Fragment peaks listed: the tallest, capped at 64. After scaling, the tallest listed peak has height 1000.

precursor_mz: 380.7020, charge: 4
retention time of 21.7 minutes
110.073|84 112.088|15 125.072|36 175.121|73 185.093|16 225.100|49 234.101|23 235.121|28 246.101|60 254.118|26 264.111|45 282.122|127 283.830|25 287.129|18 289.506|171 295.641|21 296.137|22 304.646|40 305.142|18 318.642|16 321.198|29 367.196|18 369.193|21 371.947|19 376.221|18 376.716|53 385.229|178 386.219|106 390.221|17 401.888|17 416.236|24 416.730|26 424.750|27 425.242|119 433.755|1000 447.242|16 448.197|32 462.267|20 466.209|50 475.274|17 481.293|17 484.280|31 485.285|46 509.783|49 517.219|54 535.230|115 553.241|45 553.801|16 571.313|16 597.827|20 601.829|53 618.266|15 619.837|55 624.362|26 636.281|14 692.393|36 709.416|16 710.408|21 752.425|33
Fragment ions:
| m/z | ion |
|---|---|
| 175.121 | y1+ |
| 386.219 | y3+ |
| 485.285 | y4+ |
| 321.198 | y5++ |
| 385.229 | y6++ |
| 433.755 | y7++ |
| 289.506 | y7+++ |
| 484.280 | y8++ |
| 571.313 | y10++ |
| 619.837 | y11++ |
| 282.122 | b3+ |
| 466.209 | b5+ |
| 553.241 | b6+ |
| 369.193 | y3-NH3+ |
| 624.362 | y5-NH3+ |
| 752.425 | y6-NH3+ |
| 376.716 | y6-NH3++ |
| 425.242 | y7-NH3++ |
| 475.274 | y8-H2O++ |
| 264.111 | b3-H2O+ |
| 448.197 | b5-H2O+ |
| 535.230 | b6-H2O+ |
| 636.281 | b7-H2O+ |
| 318.642 | b7-H2O++ |
| 185.093 | PS internal |
| 225.100 | SH internal |
| 235.121 | HP internal |
| 481.293 | PQRV internal |
| 692.393 | PQRVPN internal |
| 110.073 | H immonium |
| 112.088 | R-NH3 immonium |
Potential peptides:
- GSHPSSTPQRVPNR - 0.99
Modified residues: none; Chemical formula: C62H102N24O21; Theoretical neutral mass: 1518.7651 Da; Share of listed intensity explained: 78%; Source protein: Spermatogenesis-associated protein 20 (SPATA20, Q8TB22); Taxon: Homo sapiens

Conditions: The sample is from Homo sapiens. Digestion of the proteins employed trypsin. Note that fragmentation was by HCD.